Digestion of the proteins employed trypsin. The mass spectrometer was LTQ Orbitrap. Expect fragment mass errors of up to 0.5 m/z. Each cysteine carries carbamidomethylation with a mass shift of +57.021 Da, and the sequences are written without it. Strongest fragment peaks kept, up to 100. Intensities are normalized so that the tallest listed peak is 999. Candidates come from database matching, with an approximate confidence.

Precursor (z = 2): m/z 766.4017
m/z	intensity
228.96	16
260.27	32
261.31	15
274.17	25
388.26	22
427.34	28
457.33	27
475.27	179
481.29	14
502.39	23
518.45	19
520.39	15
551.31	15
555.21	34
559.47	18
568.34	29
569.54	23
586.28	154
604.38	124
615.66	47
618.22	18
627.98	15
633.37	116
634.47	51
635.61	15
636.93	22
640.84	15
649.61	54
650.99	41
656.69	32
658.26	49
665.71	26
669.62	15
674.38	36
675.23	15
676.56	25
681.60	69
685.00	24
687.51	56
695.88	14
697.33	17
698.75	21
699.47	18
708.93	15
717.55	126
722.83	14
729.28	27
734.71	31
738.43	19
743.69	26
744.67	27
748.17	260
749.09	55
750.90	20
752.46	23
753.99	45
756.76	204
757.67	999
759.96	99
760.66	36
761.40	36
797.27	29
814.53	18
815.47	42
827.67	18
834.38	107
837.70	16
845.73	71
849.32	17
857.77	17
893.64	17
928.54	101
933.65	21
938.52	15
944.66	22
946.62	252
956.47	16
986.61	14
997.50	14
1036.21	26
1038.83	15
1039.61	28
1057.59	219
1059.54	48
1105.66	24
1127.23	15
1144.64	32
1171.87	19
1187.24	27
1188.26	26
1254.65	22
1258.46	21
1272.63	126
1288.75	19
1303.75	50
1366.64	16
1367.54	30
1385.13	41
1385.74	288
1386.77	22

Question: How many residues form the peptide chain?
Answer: 13 residues in total.

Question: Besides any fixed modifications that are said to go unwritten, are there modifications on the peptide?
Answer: No.

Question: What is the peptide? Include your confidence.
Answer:
#1 DTQQLTQIESQLK - 0.99

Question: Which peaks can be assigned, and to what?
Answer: [(260.27, "y2"), (388.26, "y3"), (457.33, "y4-H2O"), (475.27, "y4"), (568.34, "b5-H2O"), (586.28, "b5"), (604.38, "y5"), (687.51, "b6"), (717.55, "y6"), (757.67, "precursor-H2O^2"), (815.47, "b7"), (928.54, "b8"), (946.62, "y8"), (1039.61, "b9-H2O"), (1057.59, "b9"), (1059.54, "y9"), (1144.64, "b10"), (1254.65, "b11-H2O"), (1272.63, "b11"), (1385.74, "b12"), (1386.77, "b12 iso1")]